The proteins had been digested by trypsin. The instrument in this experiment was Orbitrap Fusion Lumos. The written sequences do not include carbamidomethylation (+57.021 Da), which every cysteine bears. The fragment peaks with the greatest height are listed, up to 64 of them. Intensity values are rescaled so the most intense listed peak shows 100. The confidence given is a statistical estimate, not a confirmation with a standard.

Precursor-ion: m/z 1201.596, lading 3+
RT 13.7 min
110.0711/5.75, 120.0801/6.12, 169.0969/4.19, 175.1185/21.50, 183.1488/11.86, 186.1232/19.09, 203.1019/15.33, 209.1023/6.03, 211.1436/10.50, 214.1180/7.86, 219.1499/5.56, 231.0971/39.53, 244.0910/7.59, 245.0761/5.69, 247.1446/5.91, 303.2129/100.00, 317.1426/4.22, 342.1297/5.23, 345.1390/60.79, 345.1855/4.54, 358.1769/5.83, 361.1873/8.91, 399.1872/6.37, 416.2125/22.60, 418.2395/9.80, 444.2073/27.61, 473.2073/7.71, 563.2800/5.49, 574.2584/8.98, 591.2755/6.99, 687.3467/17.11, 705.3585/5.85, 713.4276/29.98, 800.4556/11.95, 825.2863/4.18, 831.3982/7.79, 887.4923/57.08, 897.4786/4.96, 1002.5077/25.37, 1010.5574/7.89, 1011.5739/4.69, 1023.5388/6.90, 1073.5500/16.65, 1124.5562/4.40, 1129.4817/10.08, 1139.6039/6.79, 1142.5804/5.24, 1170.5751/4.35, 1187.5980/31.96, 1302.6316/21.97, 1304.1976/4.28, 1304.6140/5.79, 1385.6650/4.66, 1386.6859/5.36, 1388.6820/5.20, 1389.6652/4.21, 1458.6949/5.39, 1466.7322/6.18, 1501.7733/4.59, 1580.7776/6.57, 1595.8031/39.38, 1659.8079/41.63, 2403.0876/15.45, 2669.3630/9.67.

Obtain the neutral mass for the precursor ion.
Taking the proton mass 1.00728 off the m/z and then multiplying by 3 gives 3601.766 Da.

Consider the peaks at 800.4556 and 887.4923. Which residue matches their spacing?
The spacing comes out at 87.0367. That corresponds to serine (S), residue mass 87.0320.

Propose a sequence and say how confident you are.
TENVFVDEPLIHATTYIPLM(ox)DNADSSPVVDKR
How sure: very strong
Next best: none close

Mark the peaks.
110.07 → imm(H)
120.08 → imm(F)
175.12 → y1
183.15 → internal PL-CO
186.12 → internal NV-CO
203.10 → a2
209.10 → internal HA
211.14 → internal PL
214.12 → internal NV
219.15 → internal VF-CO
231.10 → b2
244.09 → internal EN
245.08 → internal DE
247.14 → internal VF
303.21 → y2
317.14 → a3
342.13 → internal DEP
345.14 → b3
358.18 → internal PLM(ox)
361.19 → internal NVF
416.21 → a4
418.24 → y3
444.21 → b4
473.21 → internal PLM(ox)D
563.28 → a5
591.28 → b5
713.43 → y6
800.46 → y7
887.49 → y8
1073.55 → y10
1170.58 → y11-NH3
1187.60 → y11
1302.63 → y12
1385.67 → y13-CH4SO
1595.80 → y15-CH4SO
1659.81 → y15
2669.36 → y24

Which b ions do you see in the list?
b2, b3, b4 and b5.

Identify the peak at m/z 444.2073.
The peak at m/z 444.2073 is b4: the first 4 residues (TENV), charge 1+.

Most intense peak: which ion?
The peak at m/z 303.2129 is y2: the last 2 residues (KR), charge 1+.

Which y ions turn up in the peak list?
y1, y2, y3, y6, y7, y8, y10, y11, y12, y15 and y24.